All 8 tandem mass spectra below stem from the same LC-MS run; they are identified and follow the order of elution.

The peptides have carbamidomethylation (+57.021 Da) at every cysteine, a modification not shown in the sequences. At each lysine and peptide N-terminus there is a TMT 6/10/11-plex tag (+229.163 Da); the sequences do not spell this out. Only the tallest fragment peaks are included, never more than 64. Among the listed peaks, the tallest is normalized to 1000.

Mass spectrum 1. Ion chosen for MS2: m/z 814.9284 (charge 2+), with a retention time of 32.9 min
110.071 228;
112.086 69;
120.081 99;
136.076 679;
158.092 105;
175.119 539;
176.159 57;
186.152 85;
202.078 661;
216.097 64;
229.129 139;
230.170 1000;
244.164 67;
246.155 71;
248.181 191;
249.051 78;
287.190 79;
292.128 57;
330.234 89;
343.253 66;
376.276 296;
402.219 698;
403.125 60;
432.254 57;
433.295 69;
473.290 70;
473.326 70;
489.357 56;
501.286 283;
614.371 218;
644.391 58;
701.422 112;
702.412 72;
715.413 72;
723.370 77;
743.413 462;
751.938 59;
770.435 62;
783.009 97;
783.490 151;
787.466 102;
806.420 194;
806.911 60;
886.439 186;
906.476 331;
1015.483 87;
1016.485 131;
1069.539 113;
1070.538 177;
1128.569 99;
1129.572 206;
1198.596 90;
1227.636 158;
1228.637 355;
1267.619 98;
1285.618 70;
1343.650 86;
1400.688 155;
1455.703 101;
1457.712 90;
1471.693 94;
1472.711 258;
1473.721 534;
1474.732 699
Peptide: GDVIEYYQSVAR (prob. 99%)
Modified residues: only the fixed ones
Elemental formula: C70[13C]4H114N17[15N]O23
Precursor neutral mass: 1627.842 Da
Order not fixed by the main ion series: S9-V10
Fragment annotation:
- 175.119: y1 +R
- 246.155: y2 +A
- 432.254: y4 +SV
- 886.439: y7 +YYQ
- 1015.483: y8 +E
- 1128.569: y9 +I
- 1227.636: y10 +V
- 287.190: b1 +G
- 402.219: b2 +D
- 501.286: b3 +V
- 614.371: b4 +I
- 743.413: b5 +E
- 906.476: b6 +Y
- 1069.539: b7 +Y
- 158.092: y1-NH3
- 229.129: y2-NH3
- 473.290: a3
- 715.413: a5
- 806.420: parent-NH3++
- 112.086: imm R-NH3
- 136.076: imm Y
- 230.170: intact tag

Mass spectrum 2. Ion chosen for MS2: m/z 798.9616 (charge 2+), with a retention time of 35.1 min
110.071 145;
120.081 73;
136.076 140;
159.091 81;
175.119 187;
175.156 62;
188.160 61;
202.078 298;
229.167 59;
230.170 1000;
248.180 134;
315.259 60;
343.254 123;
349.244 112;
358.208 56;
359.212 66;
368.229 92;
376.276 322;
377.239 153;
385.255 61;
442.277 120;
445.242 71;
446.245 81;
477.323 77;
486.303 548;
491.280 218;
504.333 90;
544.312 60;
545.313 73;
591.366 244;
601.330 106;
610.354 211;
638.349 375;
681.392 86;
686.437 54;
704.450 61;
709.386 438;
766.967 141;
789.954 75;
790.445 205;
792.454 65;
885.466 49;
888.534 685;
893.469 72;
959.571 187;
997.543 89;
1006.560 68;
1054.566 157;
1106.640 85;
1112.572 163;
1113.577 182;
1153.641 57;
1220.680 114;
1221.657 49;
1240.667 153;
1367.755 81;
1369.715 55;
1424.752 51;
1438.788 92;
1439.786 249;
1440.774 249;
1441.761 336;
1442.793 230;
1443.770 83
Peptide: FNFAPSISQK (prob. 99%)
Modified residues: only the fixed ones
Elemental formula: C69[13C]8H119N15[15N]2O19
Precursor neutral mass: 1595.909 Da
Order not fixed by the main ion series: P5-S6
Fragment annotation:
- 376.276: y1 +K
- 504.333: y2 +Q
- 591.366: y3 +S
- 704.450: y4 +I
- 888.534: y6 +PS
- 959.571: y7 +A
- 1106.640: y8 +F
- 1220.680: y9 +N
- 377.239: b1 +F
- 491.280: b2 +N
- 638.349: b3 +F
- 709.386: b4 +A
- 893.469: b6 +PS
- 1006.560: b7 +I
- 1221.657: b9 +SQ
- 686.437: y4-H2O
- 545.313: y8-NH3++
- 349.244: a1
- 610.354: a3
- 681.392: a4
- 789.954: parent-H2O++
- 790.445: parent-NH3++
- 120.081: imm F
- 230.170: intact tag

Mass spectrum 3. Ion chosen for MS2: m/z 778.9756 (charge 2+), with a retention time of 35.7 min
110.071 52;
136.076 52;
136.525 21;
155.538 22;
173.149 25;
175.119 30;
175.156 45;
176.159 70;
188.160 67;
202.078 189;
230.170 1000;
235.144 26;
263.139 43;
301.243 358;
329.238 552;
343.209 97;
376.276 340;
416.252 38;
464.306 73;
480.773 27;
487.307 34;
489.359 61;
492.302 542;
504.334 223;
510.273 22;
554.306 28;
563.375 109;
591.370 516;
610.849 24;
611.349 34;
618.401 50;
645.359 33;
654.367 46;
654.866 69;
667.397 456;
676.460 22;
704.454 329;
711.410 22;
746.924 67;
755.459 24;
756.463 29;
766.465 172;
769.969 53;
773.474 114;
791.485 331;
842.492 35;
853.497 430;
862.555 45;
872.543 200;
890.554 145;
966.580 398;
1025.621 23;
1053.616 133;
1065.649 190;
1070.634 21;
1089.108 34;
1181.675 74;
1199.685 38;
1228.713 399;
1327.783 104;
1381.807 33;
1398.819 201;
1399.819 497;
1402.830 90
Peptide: VYVLSVYQK (prob. 99%)
Modified residues: only the fixed ones
Elemental formula: C69[13C]8H123N13[15N]2O18
Precursor neutral mass: 1555.937 Da
Order not fixed by the main ion series: none
Fragment annotation:
- 376.276: y1 +K
- 504.334: y2 +Q
- 667.397: y3 +Y
- 766.465: y4 +V
- 853.497: y5 +S
- 966.580: y6 +L
- 1065.649: y7 +V
- 1228.713: y8 +Y
- 329.238: b1 +V
- 492.302: b2 +Y
- 591.370: b3 +V
- 704.454: b4 +L
- 791.485: b5 +S
- 890.554: b6 +V
- 1053.616: b7 +Y
- 1181.675: b8 +Q
- 487.307: y2-NH3
- 773.474: b5-H2O
- 872.543: b6-H2O
- 301.243: a1
- 464.306: a2
- 563.375: a3
- 676.460: a4
- 862.555: a6
- 1025.621: a7
- 769.969: parent-H2O++
- 235.144: internal YV-CO
- 263.139: internal YV
- 136.076: imm Y
- 230.170: intact tag

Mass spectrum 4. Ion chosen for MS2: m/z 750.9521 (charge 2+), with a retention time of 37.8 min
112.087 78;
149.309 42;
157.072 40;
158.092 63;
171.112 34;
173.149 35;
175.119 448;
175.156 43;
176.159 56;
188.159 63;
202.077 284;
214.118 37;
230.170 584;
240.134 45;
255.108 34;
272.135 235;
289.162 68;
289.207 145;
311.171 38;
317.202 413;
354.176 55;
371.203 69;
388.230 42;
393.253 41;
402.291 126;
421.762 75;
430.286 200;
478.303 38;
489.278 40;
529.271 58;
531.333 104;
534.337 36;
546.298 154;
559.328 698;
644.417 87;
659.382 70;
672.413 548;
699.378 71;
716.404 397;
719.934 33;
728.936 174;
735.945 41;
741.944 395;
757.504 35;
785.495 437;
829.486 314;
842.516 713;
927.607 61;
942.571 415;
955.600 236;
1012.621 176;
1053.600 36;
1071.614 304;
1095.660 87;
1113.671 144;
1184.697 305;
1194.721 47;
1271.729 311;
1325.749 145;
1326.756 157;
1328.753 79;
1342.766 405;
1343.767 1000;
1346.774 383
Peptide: SLELLGIGTVNR (prob. 99%)
Modified residues: only the fixed ones
Elemental formula: C63[13C]4H118N17[15N]O20
Precursor neutral mass: 1499.890 Da
Order not fixed by the main ion series: none
Fragment annotation:
- 175.119: y1 +R
- 289.162: y2 +N
- 388.230: y3 +V
- 489.278: y4 +T
- 546.298: y5 +G
- 659.382: y6 +I
- 716.404: y7 +G
- 829.486: y8 +L
- 942.571: y9 +L
- 1071.614: y10 +E
- 1184.697: y11 +L
- 317.202: b1 +S
- 430.286: b2 +L
- 559.328: b3 +E
- 672.413: b4 +L
- 785.495: b5 +L
- 842.516: b6 +G
- 955.600: b7 +I
- 1012.621: b8 +G
- 1113.671: b9 +T
- 158.092: y1-NH3
- 272.135: y2-NH3
- 371.203: y3-NH3
- 529.271: y5-NH3
- 699.378: y7-NH3
- 1053.600: y10-H2O
- 1095.660: b9-H2O
- 1194.721: b10-H2O
- 289.207: a1
- 402.291: a2
- 531.333: a3
- 644.417: a4
- 757.504: a5
- 927.607: a7
- 741.944: parent-H2O++
- 171.112: internal LG
- 214.118: internal VN
- 112.087: imm R-NH3
- 230.170: intact tag

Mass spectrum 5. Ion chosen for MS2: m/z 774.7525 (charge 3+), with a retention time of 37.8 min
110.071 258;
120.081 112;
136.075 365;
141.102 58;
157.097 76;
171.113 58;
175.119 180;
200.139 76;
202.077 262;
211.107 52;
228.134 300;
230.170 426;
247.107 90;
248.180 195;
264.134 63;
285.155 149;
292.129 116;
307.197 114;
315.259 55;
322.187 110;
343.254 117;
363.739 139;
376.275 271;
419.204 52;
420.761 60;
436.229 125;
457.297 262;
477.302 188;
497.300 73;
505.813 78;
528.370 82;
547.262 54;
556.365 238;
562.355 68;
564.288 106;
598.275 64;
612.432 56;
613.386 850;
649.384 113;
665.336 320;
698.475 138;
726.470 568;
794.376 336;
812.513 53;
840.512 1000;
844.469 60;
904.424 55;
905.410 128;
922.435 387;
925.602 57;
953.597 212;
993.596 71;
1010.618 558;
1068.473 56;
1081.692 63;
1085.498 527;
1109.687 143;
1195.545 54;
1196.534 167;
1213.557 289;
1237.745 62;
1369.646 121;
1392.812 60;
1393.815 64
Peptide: LNVGINLGVQYQETQNFR (prob. 99%)
Modified residues: only the fixed ones
Elemental formula: C100[13C]4H165N28[15N]O31
Precursor neutral mass: 2321.236 Da
Order not fixed by the main ion series: none
Fragment annotation:
- 175.119: y1 +R
- 322.187: y2 +F
- 436.229: y3 +N
- 564.288: y4 +Q
- 665.336: y5 +T
- 794.376: y6 +E
- 922.435: y7 +Q
- 1085.498: y8 +Y
- 1213.557: y9 +Q
- 1369.646: y11 +GV
- 343.254: b1 +L
- 457.297: b2 +N
- 556.365: b3 +V
- 613.386: b4 +G
- 726.470: b5 +I
- 840.512: b6 +N
- 953.597: b7 +L
- 1010.618: b8 +G
- 1109.687: b9 +V
- 1237.745: b10 +Q
- 419.204: y3-NH3
- 547.262: y4-NH3
- 904.424: y7-H2O
- 905.410: y7-NH3
- 1068.473: y8-NH3
- 1195.545: y9-H2O
- 1196.534: y9-NH3
- 598.275: y9-H2O++
- 993.596: b8-NH3
- 315.259: a1
- 528.370: a3
- 698.475: a5
- 812.513: a6
- 925.602: a7
- 1081.692: a9
- 157.097: internal VG
- 171.113: internal GI
- 200.139: internal IN-CO
- 228.134: internal IN
- 264.134: internal QY-CO
- 285.155: internal GIN
- 292.129: internal QY
- 120.081: imm F
- 136.075: imm Y
- 230.170: intact tag

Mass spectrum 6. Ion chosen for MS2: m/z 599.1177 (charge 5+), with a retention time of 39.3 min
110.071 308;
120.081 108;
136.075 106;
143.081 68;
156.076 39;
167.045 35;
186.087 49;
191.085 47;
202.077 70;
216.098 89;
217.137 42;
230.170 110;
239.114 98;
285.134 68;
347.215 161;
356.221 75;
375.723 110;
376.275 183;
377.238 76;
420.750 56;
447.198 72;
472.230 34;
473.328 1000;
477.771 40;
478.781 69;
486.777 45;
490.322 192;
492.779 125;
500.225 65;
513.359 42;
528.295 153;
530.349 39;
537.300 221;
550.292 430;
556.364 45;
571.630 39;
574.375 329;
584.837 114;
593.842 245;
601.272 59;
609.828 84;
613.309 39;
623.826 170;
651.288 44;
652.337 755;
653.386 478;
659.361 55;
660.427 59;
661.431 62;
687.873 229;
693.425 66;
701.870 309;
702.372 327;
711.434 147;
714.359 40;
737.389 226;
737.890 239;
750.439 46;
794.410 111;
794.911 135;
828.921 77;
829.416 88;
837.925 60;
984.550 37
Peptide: FIYPPHDFGVANSMITNFHTPK (prob. 99%)
Modified residues: only the fixed ones
Elemental formula: C135[13C]8H209N31[15N]2O35S
Precursor neutral mass: 2990.552 Da
Order not fixed by the main ion series: P5-H6, N17-F18
Fragment annotation:
- 376.275: y1 +K
- 473.328: y2 +P
- 574.375: y3 +T
- 711.434: y4 +H
- 356.221: y4++
- 486.777: y6++ +NF
- 537.300: y7++ +T
- 593.842: y8++ +I
- 659.361: y9++ +M
- 377.238: b1 +F
- 490.322: b2 +I
- 653.386: b3 +Y
- 750.439: b4 +P
- 984.550: b6 +PH
- 492.779: b6++
- 550.292: b7++ +D
- 623.826: b8++ +F
- 652.337: b9++ +G
- 701.870: b10++ +V
- 737.389: b11++ +A
- 794.410: b12++ +N
- 837.925: b13++ +S
- 556.364: y3-H2O
- 693.425: y4-H2O
- 347.215: y4-H2O++
- 420.750: y5-H2O++
- 477.771: y6-H2O++
- 528.295: y7-H2O++
- 584.837: y8-H2O++
- 828.921: b13-H2O++
- 829.416: b13-NH3++
- 186.087: internal AN
- 216.098: internal TN
- 239.114: internal HT
- 285.134: internal FH
- 447.198: internal PPHD
- 500.225: internal TNFH
- 651.288: internal PPHDFG
- 110.071: imm H
- 120.081: imm F
- 136.075: imm Y
- 230.170: intact tag
- 702.372: b10++ iso1
- 737.890: b11++ iso1
- 794.911: b12++ iso1

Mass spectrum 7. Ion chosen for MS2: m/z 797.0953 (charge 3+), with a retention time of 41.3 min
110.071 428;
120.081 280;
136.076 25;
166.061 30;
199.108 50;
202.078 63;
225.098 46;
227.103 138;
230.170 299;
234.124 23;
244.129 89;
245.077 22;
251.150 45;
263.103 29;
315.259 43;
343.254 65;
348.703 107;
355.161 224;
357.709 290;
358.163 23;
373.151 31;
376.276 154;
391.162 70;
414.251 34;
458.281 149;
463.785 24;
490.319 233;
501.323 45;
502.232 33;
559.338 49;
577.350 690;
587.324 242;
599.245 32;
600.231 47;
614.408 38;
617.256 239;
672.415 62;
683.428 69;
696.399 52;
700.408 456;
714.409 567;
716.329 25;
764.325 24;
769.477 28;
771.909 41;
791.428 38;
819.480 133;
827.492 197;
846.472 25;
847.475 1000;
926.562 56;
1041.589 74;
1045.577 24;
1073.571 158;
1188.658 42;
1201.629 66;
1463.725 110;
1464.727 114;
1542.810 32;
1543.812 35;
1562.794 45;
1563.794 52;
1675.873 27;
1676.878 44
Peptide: IDELFPEQFDVIHSNK (prob. 99%)
Modified residues: only the fixed ones
Elemental formula: C104[13C]8H171N23[15N]2O32
Precursor neutral mass: 2388.264 Da
Order not fixed by the main ion series: P6-E7
Fragment annotation:
- 376.276: y1 +K
- 490.319: y2 +N
- 577.350: y3 +S
- 714.409: y4 +H
- 357.709: y4++
- 827.492: y5 +I
- 414.251: y5++
- 926.562: y6 +V
- 463.785: y6++
- 1041.589: y7 +D
- 1188.658: y8 +F
- 1542.810: y11 +PEQ
- 771.909: y11++
- 343.254: b1 +I
- 458.281: b2 +D
- 587.324: b3 +E
- 700.408: b4 +L
- 847.475: b5 +F
- 1073.571: b7 +PE
- 1201.629: b8 +Q
- 1463.725: b10 +FD
- 1562.794: b11 +V
- 1675.873: b12 +I
- 559.338: y3-H2O
- 696.399: y4-H2O
- 348.703: y4-H2O++
- 315.259: a1
- 672.415: a4
- 819.480: a5
- 1045.577: a7
- 791.428: parent-NH3+++
- 199.108: internal PE-CO
- 225.098: internal HS
- 227.103: internal PE
- 245.077: internal DE
- 251.150: internal IH
- 263.103: internal FD
- 355.161: internal PEQ
- 358.163: internal DEL
- 391.162: internal QFD
- 502.232: internal FPEQ
- 617.256: internal PEQFD
- 716.329: internal PEQFDV
- 110.071: imm H
- 120.081: imm F
- 230.170: intact tag
- 1464.727: b10 iso1
- 1543.812: y11 iso1
- 1563.794: b11 iso1
- 1676.878: b12 iso1

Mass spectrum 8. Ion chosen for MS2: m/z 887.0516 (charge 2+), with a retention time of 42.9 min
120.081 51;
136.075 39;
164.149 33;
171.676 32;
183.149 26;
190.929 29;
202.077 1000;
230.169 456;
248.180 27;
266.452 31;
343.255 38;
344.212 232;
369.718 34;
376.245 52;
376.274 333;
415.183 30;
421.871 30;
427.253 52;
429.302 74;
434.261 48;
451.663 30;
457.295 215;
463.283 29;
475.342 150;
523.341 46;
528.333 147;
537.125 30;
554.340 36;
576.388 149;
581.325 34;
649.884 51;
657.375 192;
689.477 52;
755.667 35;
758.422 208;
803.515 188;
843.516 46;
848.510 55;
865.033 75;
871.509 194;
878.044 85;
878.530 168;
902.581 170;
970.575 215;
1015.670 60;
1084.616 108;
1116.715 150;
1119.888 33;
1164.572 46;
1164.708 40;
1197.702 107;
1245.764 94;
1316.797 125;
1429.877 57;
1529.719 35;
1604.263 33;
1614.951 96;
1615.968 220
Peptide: NLAETLVNLTVK (prob. 99%)
Modified residues: only the fixed ones
Elemental formula: C74[13C]8H143N17[15N]2O23
Precursor neutral mass: 1772.089 Da
Order not fixed by the main ion series: none
Fragment annotation:
- 376.274: y1 +K
- 475.342: y2 +V
- 576.388: y3 +T
- 689.477: y4 +L
- 803.515: y5 +N
- 902.581: y6 +V
- 1015.670: y7 +L
- 1116.715: y8 +T
- 1245.764: y9 +E
- 1316.797: y10 +A
- 1429.877: y11 +L
- 344.212: b1 +N
- 457.295: b2 +L
- 528.333: b3 +A
- 657.375: b4 +E
- 758.422: b5 +T
- 871.509: b6 +L
- 970.575: b7 +V
- 1084.616: b8 +N
- 1197.702: b9 +L
- 429.302: a2
- 843.516: a6
- 878.044: parent-H2O++
- 878.530: parent-NH3++
- 230.169: intact tag

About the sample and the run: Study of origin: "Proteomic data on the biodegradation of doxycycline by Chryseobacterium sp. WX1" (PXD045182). Material from Chryseobacterium sp. P567 was analysed. Conditions of this sample: strain: WX1; material: cells; time: 24 h; medium: doxycycline degradation medium. The sample was digested using trypsin. How were the spectra acquired? On Orbitrap Exploris 480, using HCD.